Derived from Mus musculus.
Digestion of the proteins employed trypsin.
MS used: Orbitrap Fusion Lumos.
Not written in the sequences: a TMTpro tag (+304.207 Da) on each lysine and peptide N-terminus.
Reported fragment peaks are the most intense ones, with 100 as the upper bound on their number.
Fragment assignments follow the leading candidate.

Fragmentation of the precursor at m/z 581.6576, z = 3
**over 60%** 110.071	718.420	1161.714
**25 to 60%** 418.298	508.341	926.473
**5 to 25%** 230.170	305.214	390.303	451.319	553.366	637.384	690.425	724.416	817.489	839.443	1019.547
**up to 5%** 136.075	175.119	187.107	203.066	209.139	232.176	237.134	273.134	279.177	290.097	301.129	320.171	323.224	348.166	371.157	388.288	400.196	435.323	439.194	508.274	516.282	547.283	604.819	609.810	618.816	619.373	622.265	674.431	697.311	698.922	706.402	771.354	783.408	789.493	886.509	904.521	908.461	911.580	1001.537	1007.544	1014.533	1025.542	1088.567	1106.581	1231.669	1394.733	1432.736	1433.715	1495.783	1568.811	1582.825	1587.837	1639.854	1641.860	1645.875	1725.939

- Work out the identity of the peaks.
  y1 = 451.319; y2 = 508.341; y3 = 637.384; y4 = 724.416; y5 = 839.443; y6 = 926.473; y7 = 1025.542; b1 = 418.298; b3 = 718.420; b4 = 817.489; b5 = 904.521; b6 = 1019.547; b7 = 1106.581; y3-H2O = 619.373; y4-H2O = 706.402; y6-H2O = 908.461; b5-H2O = 886.509; b6-H2O = 1001.537; b7-H2O = 1088.567; a1 = 390.303; a2 = 553.366; a3 = 690.425; a4 = 789.493; int VS = 187.107; int SD = 203.066; int HV-CO = 209.139; int HV = 237.134; int YH-CO = 273.134; int SDS = 290.097; int YH = 301.129; int YHV = 400.196; int HVSD = 439.194; immonium H = 110.071; immonium Y = 136.075; tag ion = 305.214

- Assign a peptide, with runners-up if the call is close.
  LYHVSDSEGK (confidence 99%)

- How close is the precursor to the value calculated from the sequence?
  Referenced to the computed m/z of 581.6571, the error is +0.8 ppm.